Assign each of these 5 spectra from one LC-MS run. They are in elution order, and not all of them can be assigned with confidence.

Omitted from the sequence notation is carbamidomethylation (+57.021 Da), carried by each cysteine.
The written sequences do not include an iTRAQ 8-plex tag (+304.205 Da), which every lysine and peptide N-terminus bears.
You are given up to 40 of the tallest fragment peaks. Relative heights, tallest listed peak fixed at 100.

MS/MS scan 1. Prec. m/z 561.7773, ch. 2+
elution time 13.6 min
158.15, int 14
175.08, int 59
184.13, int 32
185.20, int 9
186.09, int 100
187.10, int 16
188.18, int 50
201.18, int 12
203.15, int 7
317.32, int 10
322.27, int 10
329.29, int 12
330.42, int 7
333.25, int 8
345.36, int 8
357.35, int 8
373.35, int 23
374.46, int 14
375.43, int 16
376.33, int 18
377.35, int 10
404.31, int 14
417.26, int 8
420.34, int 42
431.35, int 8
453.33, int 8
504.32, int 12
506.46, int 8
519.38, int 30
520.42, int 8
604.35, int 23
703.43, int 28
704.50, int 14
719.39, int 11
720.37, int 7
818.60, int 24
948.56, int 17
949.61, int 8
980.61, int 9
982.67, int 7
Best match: no peptide assigned

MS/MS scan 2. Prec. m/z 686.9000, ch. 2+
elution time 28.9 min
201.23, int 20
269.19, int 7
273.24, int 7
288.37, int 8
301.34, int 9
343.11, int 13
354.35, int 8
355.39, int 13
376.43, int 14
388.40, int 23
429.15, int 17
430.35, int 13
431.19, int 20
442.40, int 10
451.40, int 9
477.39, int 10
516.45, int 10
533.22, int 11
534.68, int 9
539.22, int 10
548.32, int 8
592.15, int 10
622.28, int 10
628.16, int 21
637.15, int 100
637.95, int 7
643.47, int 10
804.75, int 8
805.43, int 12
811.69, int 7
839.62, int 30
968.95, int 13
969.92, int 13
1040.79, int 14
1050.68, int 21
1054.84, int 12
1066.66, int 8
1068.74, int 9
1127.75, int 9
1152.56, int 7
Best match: not identified

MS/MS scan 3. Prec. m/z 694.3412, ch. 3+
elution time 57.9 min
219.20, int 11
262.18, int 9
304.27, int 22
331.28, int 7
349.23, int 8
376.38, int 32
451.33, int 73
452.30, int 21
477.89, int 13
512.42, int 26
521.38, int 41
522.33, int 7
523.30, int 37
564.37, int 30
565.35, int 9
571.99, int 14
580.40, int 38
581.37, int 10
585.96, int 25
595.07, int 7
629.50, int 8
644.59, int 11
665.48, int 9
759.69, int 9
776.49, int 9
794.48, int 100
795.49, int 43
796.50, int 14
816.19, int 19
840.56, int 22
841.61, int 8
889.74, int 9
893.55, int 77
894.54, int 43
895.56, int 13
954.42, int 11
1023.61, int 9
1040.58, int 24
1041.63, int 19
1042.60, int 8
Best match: not identified

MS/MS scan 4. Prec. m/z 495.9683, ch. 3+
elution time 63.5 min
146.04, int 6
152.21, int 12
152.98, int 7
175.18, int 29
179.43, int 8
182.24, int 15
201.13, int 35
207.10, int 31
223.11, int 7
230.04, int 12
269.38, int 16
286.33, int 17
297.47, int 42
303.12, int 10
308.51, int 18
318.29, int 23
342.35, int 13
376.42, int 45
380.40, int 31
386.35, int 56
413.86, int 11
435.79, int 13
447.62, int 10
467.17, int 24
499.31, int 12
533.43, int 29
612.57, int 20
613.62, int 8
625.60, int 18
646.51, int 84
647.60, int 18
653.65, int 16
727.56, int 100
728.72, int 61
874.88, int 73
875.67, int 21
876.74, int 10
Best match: no reliable match

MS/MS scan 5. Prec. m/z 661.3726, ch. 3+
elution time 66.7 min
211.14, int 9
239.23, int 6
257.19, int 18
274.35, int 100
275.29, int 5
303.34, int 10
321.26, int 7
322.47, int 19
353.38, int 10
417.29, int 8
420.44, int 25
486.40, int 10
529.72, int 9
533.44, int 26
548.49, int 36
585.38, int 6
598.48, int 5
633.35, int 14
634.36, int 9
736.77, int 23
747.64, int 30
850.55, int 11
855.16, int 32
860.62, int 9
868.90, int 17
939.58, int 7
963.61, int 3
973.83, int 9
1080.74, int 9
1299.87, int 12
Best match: unknown

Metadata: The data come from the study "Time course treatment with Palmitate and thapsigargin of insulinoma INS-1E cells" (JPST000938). Origin (species): Rattus rattus. Conditions of this sample: material: INS-1E insulinoma cells; strain: INS-1E. Digestion was done with trypsin. Instrument: LTQ Orbitrap Velos (fragmentation by CID). The fragment scans are low resolution (about ±0.5 m/z).